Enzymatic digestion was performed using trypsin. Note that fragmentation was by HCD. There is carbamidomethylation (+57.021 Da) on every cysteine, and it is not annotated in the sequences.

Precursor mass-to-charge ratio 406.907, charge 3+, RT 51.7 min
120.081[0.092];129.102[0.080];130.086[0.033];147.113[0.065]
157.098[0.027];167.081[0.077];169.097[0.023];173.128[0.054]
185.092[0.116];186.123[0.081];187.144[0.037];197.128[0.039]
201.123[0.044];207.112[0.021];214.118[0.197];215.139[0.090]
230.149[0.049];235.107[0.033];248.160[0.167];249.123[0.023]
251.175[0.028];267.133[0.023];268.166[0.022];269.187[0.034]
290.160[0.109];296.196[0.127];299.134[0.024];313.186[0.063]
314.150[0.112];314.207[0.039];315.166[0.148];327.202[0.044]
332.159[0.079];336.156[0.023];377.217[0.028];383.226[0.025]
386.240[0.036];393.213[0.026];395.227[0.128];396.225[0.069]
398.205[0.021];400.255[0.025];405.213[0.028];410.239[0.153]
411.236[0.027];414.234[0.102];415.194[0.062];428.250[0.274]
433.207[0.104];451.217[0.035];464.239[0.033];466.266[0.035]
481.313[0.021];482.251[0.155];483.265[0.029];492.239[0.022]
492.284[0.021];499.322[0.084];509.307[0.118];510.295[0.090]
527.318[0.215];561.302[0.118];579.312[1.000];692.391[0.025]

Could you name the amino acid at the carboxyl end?
K = lysine.

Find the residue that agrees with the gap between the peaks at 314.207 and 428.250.
The gap comes to 114.043. The residue that fits is asparagine (N), residue mass 114.043.

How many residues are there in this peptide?
The peptide has 11 residues.

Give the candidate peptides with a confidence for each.
LTVNVLPSFTK
Conf.: firm, 99%

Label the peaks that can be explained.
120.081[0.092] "F immonium";129.102[0.080] "y1-H2O";130.086[0.033] "y1-NH3";147.113[0.065] "y1"
157.098[0.027] "int(PS-CO)";167.081[0.077] "int(PS-H2O)";169.097[0.023] "n/a";173.128[0.054] "int(TV-CO)"
185.092[0.116] "int(PS)";186.123[0.081] "int(VN-CO)";187.144[0.037] "a2";197.128[0.039] "b2-H2O"
201.123[0.044] "int(TV)";207.112[0.021] "int(SF-CO)";214.118[0.197] "int(VN)";215.139[0.090] "b2"
230.149[0.049] "y2-H2O";235.107[0.033] "int(SF)";248.160[0.167] "y2";249.123[0.023] "int(FT)"
251.175[0.028] "n/a";267.133[0.023] "n/a";268.166[0.022] "n/a";269.187[0.034] "n/a"
290.160[0.109] "y5++";296.196[0.127] "b3-H2O";299.134[0.024] "n/a";313.186[0.063] "int(VNV)"
314.150[0.112] "int(PSF-H2O)";314.207[0.039] "b3";315.166[0.148] "int(TVN)";327.202[0.044] "int(NVL)"
332.159[0.079] "int(PSF)";336.156[0.023] "int(SFT)";377.217[0.028] "y3-H2O";383.226[0.025] "n/a"
386.240[0.036] "n/a";393.213[0.026] "n/a";395.227[0.128] "y3";396.225[0.069] "n/a"
398.205[0.021] "n/a";400.255[0.025] "a4";405.213[0.028] "n/a";410.239[0.153] "b4-H2O"
411.236[0.027] "n/a";414.234[0.102] "int(TVNV)";415.194[0.062] "n/a";428.250[0.274] "b4"
433.207[0.104] "int(PSFT)";451.217[0.035] "n/a";464.239[0.033] "n/a";466.266[0.035] "n/a"
481.313[0.021] "n/a";482.251[0.155] "n/a";483.265[0.029] "n/a";492.239[0.022] "n/a"
492.284[0.021] "n/a";499.322[0.084] "a5";509.307[0.118] "b5-H2O";510.295[0.090] "b5-NH3"
527.318[0.215] "b5";561.302[0.118] "y5-H2O";579.312[1.000] "y5";692.391[0.025] "y6"

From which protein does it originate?
Leucine-rich repeats and immunoglobulin-like domains protein 1 (LRIG1, Q96JA1), residues 593 to 603.

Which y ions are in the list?
y1, y2, y3, y5 and y6.

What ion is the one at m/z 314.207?
m/z 314.207 is b3: the first 3 residues (LTV), charge 1+.